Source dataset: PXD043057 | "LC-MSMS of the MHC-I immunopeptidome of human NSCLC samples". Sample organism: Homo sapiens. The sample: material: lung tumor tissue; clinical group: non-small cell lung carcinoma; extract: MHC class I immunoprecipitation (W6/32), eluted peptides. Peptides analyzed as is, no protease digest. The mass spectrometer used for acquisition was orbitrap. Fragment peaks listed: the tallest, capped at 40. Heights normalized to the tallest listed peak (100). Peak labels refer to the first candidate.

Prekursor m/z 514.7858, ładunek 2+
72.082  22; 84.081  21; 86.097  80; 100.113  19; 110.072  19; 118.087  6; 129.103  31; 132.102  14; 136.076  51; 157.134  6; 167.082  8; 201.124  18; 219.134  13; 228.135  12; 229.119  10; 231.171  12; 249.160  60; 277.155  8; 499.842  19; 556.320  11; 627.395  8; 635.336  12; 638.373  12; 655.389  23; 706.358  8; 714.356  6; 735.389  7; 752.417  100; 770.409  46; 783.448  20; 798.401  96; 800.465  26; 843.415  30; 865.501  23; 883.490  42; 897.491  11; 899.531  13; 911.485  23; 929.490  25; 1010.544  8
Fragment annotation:
  72.082 imm(V)
  86.097 imm(L/I)
  110.072 imm(H)
  118.087 y1
  136.076 imm(Y)
  228.135 internal IN
  231.171 y2
  249.160 a2
  277.155 b2
  638.373 y6
  735.389 y7-NH3
  752.417 y7
  770.409 a7
  798.401 b7
  865.501 y8
  883.490 a8
  911.485 b8
Likeliest peptide: YINGRGHLV
Confidence in the match: confident, 99%
Formula: C46H73N15O12; Error: +0.7 ppm; Cleavages seen: 5 of 8; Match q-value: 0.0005; Taxon: Homo sapiens; Residues the ladder does not order: G4-H7